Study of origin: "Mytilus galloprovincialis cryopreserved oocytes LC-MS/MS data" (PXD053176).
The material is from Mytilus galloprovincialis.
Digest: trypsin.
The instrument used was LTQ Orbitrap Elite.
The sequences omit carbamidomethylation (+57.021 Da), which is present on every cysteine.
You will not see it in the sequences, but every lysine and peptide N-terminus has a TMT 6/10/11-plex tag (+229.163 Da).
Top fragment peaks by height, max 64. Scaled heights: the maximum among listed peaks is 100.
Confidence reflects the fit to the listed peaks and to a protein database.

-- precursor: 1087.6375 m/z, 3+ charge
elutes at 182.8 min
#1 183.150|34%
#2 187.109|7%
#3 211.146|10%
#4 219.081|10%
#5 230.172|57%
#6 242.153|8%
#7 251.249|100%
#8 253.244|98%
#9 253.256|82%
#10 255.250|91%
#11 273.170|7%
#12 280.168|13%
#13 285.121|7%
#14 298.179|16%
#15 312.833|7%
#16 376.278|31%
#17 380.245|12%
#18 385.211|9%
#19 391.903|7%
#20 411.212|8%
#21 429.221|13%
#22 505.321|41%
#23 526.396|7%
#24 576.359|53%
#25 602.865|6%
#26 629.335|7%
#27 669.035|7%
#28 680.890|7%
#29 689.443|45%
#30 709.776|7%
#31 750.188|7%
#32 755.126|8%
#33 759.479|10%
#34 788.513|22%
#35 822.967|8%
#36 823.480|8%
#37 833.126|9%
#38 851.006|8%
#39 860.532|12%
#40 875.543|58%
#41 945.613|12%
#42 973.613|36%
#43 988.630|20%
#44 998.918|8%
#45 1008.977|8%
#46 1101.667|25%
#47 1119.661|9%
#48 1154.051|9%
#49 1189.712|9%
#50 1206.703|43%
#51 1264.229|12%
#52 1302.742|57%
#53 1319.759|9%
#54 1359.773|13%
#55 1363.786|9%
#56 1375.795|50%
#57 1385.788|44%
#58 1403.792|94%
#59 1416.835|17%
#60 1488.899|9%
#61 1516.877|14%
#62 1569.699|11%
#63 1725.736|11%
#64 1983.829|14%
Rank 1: GKDTIQSNTIQLSPISMLSVIAEK - 99%
Modified residues: only the fixed ones | Elemental formula: C135[13C]12H253N32[15N]3O44S | Theoretical neutral mass: 3259.8670 Da | Precursor error: +7.3 ppm | Cleavages seen: 18 of 23 | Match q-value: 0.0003 | Protein: Obscurin-RhoGEF (MGAL_10B050380, A0A8B6D3Z8) | Location: 2034-2057 | Organism: Mytilus galloprovincialis | Measured neutral mass: 3259.891 Da
Interpreted peaks:
#1 183.150|34% = PI-CO internal
#2 187.109|7% = SV internal
#3 211.146|10% = PI internal
#4 219.081|10% = SM internal
#5 230.172|57% = tag ion
#6 242.153|8% = IQ internal
#7 251.249|100% = n/a
#8 253.244|98% = n/a
#9 253.256|82% = n/a
#10 255.250|91% = n/a
#11 273.170|7% = n/a
#12 280.168|13% = y3-NH3^2+
#13 285.121|7% = n/a
#14 298.179|16% = LSP internal
#15 312.833|7% = n/a
#16 376.278|31% = y1
#17 380.245|12% = b3^2+
#18 385.211|9% = SPIS internal
#19 391.903|7% = n/a
#20 411.212|8% = n/a
#21 429.221|13% = PISM internal
#22 505.321|41% = y2
#23 526.396|7% = n/a
#24 576.359|53% = y3
#25 602.865|6% = n/a
#26 629.335|7% = PISMLS internal
#27 669.035|7% = n/a
#28 680.890|7% = n/a
#29 689.443|45% = y4
#30 709.776|7% = n/a
#31 750.188|7% = n/a
#32 755.126|8% = n/a
#33 759.479|10% = b3
#34 788.513|22% = y5
#35 822.967|8% = b11^2+
#36 823.480|8% = n/a
#37 833.126|9% = n/a
#38 851.006|8% = n/a
#39 860.532|12% = b4
#40 875.543|58% = y6
#41 945.613|12% = a5
#42 973.613|36% = b5
#43 988.630|20% = y7
#44 998.918|8% = n/a
#45 1008.977|8% = n/a
#46 1101.667|25% = b6
#47 1119.661|9% = y8
#48 1154.051|9% = n/a
#49 1189.712|9% = n/a
#50 1206.703|43% = y9
#51 1264.229|12% = n/a
#52 1302.742|57% = b8
#53 1319.759|9% = n/a
#54 1359.773|13% = n/a
#55 1363.786|9% = n/a
#56 1375.795|50% = a9
#57 1385.788|44% = b9-H2O
#58 1403.792|94% = b9
#59 1416.835|17% = y11
#60 1488.899|9% = n/a
#61 1516.877|14% = b10
#62 1569.699|11% = n/a
#63 1725.736|11% = n/a
#64 1983.829|14% = n/a